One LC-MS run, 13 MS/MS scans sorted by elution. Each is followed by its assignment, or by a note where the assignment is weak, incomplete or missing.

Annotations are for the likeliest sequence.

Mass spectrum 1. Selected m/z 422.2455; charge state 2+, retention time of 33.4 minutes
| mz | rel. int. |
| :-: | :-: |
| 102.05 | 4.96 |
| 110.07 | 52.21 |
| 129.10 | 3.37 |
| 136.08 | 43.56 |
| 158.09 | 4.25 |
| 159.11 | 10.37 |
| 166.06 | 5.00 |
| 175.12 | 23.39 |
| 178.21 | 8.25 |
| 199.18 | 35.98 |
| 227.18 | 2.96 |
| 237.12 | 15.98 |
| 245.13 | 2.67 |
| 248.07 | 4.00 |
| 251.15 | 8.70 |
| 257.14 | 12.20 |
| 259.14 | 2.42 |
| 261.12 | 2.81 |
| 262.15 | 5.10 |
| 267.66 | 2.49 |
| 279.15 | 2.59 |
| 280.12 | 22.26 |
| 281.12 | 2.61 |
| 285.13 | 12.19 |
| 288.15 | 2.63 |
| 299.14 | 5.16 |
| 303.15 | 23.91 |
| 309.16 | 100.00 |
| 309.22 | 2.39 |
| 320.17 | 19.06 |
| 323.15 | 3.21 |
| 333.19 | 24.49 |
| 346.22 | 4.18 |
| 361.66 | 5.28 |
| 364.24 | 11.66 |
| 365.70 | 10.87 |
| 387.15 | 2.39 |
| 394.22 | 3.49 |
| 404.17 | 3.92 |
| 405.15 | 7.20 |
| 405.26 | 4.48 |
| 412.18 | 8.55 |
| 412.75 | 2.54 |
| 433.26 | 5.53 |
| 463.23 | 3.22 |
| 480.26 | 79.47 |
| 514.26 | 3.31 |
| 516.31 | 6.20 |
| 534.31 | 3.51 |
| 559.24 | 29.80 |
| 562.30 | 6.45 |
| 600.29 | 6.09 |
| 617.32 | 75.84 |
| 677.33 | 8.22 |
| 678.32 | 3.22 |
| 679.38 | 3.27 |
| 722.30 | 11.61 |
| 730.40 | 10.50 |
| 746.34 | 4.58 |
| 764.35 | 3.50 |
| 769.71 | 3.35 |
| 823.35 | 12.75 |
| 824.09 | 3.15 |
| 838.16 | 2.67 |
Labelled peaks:
mz,ion
175.12,y1
333.19,y3
480.26,y4
617.32,y5
309.16,y5^2
730.40,y6
365.70,y6^2
227.18,b2
364.24,b3
158.09,y1-17
259.14,y2-17
463.23,y4-17
600.29,y5-17
346.22,b3-18
199.18,a2
251.15,int(IH)
257.14,int(HF-28)
285.13,int(HF)
110.07,H immonium
Candidate: IIHFGTR (prob. 80%)
Probably mixed in: YRLEDSVTYHC[+57.0215]SR (4+, m/z 422.20): y2 262.15, b2 320.17, b3 433.26, y4 559.24, b4 562.30, b5 677.33, y5 722.30, b6 764.35, y6 823.35

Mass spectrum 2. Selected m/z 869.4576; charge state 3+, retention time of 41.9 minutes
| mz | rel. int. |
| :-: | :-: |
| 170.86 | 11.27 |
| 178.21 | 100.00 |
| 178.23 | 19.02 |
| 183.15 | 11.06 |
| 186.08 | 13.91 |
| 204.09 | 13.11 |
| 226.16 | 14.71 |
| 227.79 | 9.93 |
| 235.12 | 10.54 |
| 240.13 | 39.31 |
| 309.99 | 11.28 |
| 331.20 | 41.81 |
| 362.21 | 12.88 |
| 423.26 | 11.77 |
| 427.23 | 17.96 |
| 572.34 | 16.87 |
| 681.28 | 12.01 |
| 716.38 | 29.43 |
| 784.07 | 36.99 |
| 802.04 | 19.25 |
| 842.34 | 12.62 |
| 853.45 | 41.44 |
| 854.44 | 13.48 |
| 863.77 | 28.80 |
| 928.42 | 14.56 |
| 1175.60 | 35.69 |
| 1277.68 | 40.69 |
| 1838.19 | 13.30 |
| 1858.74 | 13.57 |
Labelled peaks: -
Candidate: no peptide assigned

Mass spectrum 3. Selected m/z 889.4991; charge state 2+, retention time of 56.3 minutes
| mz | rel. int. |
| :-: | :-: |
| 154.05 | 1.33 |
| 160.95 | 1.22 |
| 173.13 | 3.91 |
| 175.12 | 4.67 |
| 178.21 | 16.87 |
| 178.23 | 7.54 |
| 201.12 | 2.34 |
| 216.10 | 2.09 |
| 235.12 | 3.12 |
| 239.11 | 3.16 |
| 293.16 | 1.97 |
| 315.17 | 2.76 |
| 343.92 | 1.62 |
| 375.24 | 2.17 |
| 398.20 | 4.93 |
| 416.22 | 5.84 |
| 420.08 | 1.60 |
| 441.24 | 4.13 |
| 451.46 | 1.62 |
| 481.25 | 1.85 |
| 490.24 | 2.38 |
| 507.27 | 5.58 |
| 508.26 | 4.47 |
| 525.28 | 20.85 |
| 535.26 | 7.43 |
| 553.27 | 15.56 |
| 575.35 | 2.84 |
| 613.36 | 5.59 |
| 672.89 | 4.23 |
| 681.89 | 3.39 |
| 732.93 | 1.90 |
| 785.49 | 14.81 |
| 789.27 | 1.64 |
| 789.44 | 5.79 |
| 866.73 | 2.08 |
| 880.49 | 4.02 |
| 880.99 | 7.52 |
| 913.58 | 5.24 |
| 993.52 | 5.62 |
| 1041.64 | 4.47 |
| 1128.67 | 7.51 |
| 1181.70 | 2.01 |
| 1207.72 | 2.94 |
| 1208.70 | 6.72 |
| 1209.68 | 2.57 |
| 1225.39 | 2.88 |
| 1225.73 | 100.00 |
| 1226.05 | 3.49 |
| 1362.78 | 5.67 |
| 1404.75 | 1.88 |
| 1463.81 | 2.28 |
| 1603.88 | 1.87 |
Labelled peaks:
mz,ion
175.12,y1
785.49,y6
1225.73,y10
613.36,y10^2
553.27,b6
993.52,b10
1603.88,b15
1207.72,y10-18
1208.70,y10-17
535.26,b6-18
880.49,p-18^2
880.99,p-17^2
441.24,int(LAQQ)
Candidate: AGNPRGLAQQQRPKTR (prob. 60%)

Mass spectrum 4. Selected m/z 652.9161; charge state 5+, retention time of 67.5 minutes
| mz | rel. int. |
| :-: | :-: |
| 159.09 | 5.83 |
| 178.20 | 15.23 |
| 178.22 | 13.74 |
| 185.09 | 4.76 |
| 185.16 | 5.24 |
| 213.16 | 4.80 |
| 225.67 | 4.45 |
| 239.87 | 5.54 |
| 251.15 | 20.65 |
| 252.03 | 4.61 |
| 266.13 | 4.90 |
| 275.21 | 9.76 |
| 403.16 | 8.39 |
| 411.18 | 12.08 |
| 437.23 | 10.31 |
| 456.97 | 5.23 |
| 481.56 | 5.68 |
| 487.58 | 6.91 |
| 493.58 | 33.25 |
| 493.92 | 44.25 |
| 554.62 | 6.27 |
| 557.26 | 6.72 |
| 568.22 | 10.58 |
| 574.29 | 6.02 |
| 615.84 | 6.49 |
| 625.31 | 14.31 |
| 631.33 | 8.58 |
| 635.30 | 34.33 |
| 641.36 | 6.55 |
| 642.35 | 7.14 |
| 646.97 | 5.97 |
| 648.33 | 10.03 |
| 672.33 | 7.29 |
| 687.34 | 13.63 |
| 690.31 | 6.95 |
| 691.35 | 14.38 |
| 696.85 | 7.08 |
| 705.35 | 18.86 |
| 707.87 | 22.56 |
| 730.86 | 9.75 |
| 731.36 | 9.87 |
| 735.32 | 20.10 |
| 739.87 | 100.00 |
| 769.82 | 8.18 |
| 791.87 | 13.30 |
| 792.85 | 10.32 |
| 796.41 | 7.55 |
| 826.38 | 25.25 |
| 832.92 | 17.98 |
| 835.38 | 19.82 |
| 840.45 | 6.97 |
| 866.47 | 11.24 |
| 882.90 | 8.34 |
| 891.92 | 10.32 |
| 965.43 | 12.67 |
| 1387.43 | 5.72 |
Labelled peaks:
mz,ion
275.21,y2
705.35,y6
574.29,y10^2
691.35,y12^2
739.87,y13^2
493.58,y13^3
796.41,y14^2
411.18,b3
965.43,b8
735.32,b12^2
791.87,b13^2
835.38,b14^2
557.26,b14^3
891.92,b15^2
641.36,y6-64
687.34,y6-18
707.87,y13-64^2
730.86,y13-18^2
731.36,y13-17^2
826.38,b14-18^2
882.90,b15-18^2
185.09,int(PS)
159.09,W immonium
493.92,y13^3 isotope
Candidate: WSHPPSC[+57.0215]IKTDC[+57.0215]LSLPSFENAKPM[+15.9949]GEKK (prob. 90%)
Modifications: carbamidomethylation on C7, carbamidomethylation on C12 and oxidation on M24 | Calculated monoisotopic mass: 3259.5464 Da | Precursor mass error: -0.7 ppm

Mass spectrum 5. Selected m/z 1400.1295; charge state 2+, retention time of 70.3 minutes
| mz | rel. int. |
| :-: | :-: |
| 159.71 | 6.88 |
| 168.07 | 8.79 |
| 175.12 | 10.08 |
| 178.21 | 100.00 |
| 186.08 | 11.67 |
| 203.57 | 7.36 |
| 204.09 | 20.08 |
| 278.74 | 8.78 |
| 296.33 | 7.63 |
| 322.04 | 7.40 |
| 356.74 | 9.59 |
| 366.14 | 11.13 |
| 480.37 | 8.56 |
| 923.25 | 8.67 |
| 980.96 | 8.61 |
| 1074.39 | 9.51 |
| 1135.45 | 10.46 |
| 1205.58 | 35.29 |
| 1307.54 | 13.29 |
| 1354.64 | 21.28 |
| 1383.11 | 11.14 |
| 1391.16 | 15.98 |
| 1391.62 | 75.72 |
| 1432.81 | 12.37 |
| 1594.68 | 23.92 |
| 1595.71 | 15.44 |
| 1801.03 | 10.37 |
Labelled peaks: -
Candidate: unidentified

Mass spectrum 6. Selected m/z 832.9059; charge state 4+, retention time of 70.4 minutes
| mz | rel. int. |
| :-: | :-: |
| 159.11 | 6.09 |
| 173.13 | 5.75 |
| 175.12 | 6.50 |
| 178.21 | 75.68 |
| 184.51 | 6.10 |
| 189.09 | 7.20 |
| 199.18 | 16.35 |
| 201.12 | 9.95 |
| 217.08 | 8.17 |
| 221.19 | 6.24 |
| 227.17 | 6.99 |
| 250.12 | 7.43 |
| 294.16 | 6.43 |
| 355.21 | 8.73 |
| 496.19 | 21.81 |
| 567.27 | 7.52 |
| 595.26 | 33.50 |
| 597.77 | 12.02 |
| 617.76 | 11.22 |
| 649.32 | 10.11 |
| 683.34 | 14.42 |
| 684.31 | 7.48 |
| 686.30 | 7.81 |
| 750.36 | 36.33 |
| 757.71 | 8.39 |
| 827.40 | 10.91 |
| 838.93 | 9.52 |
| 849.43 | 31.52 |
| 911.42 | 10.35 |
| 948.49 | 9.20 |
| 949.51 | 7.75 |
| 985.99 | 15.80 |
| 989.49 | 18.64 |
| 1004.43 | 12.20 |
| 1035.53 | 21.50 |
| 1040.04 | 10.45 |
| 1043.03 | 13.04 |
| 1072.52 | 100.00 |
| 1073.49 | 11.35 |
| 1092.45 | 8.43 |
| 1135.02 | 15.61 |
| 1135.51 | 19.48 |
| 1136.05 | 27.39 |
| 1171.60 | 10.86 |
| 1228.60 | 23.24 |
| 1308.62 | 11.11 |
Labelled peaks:
mz,ion
355.21,y3
649.32,y5
750.36,y6
849.43,y7
948.49,y8
1035.53,y9
838.93,y16^2
989.49,y19^2
217.08,b2
1004.43,b9
827.40,b24^3
201.12,y2-17
686.30,b6-18
617.76,b11-18^2
189.09,a2
Candidate: SEETKENEGFTVTAEGKGQGTLSVVTMYHAK (prob. 90%)
Modifications: none | Calculated monoisotopic mass: 3327.5929 Da | Precursor mass error: +0.5 ppm

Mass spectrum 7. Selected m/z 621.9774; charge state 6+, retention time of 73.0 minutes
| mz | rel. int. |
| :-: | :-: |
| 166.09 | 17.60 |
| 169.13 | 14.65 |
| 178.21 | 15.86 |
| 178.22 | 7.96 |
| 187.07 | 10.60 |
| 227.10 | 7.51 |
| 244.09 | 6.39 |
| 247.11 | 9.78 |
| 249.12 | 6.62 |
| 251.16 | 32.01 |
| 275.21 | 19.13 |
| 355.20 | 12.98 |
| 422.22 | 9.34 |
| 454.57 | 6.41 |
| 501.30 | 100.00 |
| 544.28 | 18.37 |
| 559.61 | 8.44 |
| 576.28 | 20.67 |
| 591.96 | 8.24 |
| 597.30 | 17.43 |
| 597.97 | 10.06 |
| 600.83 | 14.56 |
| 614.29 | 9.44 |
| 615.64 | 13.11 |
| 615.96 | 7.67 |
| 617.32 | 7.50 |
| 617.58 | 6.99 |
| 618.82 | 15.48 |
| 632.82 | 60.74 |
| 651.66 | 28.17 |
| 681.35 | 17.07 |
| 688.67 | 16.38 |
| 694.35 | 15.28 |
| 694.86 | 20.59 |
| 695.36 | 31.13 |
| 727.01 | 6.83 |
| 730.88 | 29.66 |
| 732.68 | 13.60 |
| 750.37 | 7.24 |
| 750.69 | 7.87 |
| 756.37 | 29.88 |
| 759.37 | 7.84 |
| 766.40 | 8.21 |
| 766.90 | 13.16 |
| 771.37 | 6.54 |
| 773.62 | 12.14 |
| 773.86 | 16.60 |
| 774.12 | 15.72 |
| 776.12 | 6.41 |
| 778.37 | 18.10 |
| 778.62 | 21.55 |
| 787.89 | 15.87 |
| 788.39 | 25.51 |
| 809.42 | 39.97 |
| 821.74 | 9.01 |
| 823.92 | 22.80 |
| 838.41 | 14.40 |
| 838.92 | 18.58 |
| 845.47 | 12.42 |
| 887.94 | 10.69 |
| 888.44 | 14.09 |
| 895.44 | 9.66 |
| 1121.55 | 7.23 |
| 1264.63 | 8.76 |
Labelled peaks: -
Candidate: no reliable match

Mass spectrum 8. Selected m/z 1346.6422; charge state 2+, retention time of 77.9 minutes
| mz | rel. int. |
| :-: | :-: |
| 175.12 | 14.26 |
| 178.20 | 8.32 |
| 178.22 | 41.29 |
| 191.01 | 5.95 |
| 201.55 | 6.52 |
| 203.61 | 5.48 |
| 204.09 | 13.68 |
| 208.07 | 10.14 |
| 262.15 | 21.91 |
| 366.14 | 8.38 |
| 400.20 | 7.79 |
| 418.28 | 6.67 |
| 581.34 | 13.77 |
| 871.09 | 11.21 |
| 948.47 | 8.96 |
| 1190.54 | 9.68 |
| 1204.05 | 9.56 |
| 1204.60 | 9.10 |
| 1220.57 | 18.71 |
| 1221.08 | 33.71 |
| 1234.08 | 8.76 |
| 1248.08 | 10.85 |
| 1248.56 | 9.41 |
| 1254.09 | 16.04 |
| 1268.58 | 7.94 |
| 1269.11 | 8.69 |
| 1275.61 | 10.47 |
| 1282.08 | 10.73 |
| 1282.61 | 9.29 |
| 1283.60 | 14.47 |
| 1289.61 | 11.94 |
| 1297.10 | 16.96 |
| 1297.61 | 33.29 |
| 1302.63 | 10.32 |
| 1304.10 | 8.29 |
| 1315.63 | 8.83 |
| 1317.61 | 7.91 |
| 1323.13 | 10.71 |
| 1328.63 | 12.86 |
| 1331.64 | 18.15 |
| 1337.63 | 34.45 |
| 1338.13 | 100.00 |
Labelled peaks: -
Candidate: unidentified

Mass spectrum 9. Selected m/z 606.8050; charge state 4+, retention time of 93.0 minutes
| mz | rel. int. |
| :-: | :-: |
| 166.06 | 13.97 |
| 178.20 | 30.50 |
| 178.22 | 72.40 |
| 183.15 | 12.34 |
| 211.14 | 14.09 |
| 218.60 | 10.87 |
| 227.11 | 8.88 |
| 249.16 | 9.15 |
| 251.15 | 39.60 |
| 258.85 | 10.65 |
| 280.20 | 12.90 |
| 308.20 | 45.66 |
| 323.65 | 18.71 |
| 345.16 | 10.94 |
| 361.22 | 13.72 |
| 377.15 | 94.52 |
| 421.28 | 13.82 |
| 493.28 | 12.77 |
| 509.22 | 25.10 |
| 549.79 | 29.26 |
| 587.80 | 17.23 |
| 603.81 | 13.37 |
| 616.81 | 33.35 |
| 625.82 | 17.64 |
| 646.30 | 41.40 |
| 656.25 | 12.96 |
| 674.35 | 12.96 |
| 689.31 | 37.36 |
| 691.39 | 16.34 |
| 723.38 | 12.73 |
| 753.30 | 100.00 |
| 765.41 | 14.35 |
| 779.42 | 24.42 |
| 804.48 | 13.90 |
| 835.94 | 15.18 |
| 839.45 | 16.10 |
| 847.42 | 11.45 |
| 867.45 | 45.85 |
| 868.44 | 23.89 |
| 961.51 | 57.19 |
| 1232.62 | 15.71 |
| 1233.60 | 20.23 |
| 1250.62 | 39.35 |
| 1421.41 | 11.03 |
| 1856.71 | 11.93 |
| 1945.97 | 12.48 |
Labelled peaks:
mz,ion
509.22,y4
656.25,y5
753.30,y6
377.15,y6^2
867.45,b8
1250.62,b12
625.82,b12^2
674.35,b13^2
779.42,b15^2
689.31,y6-64
1232.62,b12-18
1233.60,b12-17
616.81,b12-18^2
839.45,a8
308.20,int(PPL)
421.28,int(PPLL)
493.28,int(PLPQG)
Candidate: DHLHGPPLPQGTPPLLPM[+15.9949]SC[+57.0215]SR at M+1 (prob. 90%)
Modifications: oxidation on M18 and carbamidomethylation on C20 | Calculated monoisotopic mass: 2422.1886 Da

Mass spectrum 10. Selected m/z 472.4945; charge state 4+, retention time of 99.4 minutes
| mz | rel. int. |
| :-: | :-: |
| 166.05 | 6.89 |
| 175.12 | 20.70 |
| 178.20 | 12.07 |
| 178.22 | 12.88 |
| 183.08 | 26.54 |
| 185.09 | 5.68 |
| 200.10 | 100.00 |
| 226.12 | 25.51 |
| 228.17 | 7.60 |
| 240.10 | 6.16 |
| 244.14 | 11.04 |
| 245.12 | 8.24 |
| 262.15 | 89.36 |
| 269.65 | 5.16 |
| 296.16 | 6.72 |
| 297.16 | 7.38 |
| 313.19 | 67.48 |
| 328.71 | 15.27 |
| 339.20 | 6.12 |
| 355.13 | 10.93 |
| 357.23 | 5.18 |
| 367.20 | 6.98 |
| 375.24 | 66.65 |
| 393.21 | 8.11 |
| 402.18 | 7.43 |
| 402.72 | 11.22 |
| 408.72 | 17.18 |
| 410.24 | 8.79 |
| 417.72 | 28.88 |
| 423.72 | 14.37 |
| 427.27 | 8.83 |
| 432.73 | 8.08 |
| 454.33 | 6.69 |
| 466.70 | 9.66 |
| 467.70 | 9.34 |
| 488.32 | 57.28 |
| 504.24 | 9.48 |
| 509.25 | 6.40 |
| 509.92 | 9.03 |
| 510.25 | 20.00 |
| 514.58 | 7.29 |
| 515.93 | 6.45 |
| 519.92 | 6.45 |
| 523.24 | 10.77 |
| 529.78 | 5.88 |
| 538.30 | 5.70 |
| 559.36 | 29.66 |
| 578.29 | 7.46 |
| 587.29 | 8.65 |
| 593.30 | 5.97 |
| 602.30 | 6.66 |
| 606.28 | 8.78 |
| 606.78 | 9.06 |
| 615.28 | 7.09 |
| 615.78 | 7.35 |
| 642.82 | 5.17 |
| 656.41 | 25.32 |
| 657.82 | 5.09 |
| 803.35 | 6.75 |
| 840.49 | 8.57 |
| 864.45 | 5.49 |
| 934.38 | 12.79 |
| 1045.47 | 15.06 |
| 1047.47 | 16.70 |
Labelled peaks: -
Candidate: unidentified

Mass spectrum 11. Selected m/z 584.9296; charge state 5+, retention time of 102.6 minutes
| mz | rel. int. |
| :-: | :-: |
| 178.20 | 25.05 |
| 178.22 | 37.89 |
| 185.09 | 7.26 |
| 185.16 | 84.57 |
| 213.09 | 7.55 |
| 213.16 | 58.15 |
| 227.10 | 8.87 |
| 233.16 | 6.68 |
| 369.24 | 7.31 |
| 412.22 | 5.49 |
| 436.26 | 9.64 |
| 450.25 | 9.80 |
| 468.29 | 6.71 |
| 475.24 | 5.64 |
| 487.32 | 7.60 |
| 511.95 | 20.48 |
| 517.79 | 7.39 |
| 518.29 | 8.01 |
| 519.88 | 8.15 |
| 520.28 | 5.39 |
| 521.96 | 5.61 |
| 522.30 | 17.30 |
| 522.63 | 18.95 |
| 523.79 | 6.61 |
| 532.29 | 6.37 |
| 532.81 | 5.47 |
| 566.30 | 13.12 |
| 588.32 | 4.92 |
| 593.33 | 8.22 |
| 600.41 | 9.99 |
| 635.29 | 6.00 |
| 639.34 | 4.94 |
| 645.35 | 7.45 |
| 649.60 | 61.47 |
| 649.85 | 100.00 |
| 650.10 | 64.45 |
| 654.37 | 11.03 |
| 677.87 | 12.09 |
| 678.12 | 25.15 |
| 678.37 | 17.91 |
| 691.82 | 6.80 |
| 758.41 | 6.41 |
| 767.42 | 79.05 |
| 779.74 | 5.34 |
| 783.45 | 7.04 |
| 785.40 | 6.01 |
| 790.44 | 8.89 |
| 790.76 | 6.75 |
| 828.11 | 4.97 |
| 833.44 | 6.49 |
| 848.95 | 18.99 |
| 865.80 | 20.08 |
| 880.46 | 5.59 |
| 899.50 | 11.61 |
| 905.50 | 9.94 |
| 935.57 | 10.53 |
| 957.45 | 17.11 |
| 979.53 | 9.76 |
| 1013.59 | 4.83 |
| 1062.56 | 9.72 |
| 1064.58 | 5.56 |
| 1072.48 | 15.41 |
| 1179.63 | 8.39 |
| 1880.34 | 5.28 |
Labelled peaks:
mz,ion
487.32,y4
600.41,y5
935.57,y8
468.29,y8^2
532.81,y9^2
1179.63,y10
654.37,y11^2
767.42,y13^2
511.95,y13^3
848.95,y14^2
566.30,y14^3
905.50,y15^2
790.44,y20^3
833.44,y21^3
865.80,y22^3
519.88,y22^5
213.16,b2
758.41,y13-18^2
185.16,a2
412.22,int(PEGK)
Candidate: LVIPEGKQVFLYPEKDEPTHILNIK (prob. 99%)
Modifications: none | Calculated monoisotopic mass: 2919.6110 Da | Precursor mass error: +0.2 ppm

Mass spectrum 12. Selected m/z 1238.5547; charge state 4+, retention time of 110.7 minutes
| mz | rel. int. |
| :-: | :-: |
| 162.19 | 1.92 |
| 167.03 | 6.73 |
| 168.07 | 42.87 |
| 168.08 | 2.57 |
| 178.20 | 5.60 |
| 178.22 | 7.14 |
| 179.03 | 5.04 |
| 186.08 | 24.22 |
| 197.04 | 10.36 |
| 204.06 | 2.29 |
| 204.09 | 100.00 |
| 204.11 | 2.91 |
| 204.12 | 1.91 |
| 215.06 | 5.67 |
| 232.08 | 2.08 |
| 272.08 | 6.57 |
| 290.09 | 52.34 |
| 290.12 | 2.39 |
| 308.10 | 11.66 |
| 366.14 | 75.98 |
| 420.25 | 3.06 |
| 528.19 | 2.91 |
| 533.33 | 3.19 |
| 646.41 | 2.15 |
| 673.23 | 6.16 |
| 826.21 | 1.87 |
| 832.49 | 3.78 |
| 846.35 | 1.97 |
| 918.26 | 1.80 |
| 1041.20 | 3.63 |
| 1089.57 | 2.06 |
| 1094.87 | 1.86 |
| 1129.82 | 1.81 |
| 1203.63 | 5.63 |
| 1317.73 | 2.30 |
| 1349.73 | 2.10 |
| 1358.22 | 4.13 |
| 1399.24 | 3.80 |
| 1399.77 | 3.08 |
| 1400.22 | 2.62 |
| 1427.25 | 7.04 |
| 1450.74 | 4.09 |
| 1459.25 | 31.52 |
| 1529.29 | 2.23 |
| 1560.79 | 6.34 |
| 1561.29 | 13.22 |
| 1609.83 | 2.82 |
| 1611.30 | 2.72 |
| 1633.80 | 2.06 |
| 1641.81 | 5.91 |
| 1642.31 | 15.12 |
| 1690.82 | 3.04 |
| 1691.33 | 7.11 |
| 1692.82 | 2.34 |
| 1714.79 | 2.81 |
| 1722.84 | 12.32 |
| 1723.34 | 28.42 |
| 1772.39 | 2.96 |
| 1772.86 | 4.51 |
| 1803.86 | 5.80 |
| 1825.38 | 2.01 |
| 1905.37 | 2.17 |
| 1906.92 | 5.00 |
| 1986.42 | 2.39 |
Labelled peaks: -
Candidate: none found

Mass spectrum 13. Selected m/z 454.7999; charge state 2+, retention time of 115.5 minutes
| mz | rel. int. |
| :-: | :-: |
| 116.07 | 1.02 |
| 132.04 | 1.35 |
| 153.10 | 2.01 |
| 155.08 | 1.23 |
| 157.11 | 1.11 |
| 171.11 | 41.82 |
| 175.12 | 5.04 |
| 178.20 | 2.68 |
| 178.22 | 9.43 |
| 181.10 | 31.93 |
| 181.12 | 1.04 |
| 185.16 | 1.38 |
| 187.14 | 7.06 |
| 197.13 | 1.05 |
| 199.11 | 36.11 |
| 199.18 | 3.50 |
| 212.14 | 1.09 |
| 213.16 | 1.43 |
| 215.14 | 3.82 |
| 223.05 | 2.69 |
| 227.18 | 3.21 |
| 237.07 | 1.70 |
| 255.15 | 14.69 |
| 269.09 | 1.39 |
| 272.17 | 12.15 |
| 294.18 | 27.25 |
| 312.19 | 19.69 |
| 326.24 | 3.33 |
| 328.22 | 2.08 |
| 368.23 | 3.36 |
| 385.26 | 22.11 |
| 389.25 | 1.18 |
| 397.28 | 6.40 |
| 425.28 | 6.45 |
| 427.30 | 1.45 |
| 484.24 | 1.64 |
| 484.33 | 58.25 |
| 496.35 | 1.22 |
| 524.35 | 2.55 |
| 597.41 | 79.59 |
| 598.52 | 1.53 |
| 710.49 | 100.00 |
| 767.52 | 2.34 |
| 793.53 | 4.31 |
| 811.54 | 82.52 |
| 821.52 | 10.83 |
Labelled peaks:
mz,ion
175.12,y1
385.26,y3
484.33,y4
227.18,b2
425.28,b4
524.35,b5
157.11,y1-18
368.23,y3-17
389.25,y7-18^2
199.18,a2
397.28,a4
496.35,a5
Candidate: LIPTVPLR (prob. 35%)

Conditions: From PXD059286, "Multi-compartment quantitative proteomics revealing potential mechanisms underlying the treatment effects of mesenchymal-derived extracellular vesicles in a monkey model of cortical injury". Sample origin: Macaca mulatta. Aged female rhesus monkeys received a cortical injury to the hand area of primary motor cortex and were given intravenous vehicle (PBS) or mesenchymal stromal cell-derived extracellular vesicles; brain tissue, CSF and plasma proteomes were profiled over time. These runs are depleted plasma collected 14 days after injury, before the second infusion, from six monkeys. Sample details: material: depleted plasma; health: cortical injury of primary motor cortex; time: 14 days after injury (before second infusion). Enzyme: trypsin. Instrument: Orbitrap Fusion Lumos (fragmentation by HCD).